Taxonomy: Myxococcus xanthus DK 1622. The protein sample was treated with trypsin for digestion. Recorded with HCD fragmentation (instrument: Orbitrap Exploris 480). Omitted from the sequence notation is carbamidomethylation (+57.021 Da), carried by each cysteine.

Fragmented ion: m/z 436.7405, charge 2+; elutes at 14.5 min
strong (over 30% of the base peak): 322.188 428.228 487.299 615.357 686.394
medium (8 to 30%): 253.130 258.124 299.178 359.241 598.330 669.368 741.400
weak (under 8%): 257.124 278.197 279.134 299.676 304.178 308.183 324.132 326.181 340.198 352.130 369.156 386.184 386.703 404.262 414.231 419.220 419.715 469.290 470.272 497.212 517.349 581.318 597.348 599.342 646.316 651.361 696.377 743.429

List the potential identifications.
WAQQLAR - 0.99

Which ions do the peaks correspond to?
257.124 (int QQ), 258.124 (b2+), 308.183 (y5++), 359.241 (y3+), 369.156 (b3-NH3+), 386.184 (b3+), 428.228 (p-NH3++), 469.290 (y4-H2O+), 470.272 (y4-NH3+), 487.299 (y4+), 497.212 (b4-NH3+), 598.330 (y5-NH3+), 615.357 (y5+), 669.368 (y6-NH3+), 686.394 (y6+)

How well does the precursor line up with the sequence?
The m/z should be 436.7405 in theory, so the error is 0.0 ppm.

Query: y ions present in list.
y3, y4, y5 and y6.

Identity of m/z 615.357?
The signal at m/z 615.357 corresponds to y5+, namely the last 5 residues (QQLAR), charge 1+.

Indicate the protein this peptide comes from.
Uncharacterized AAA domain-containing protein ycf46 (MXAN_5695, Q1D0J0), residues 19 to 25.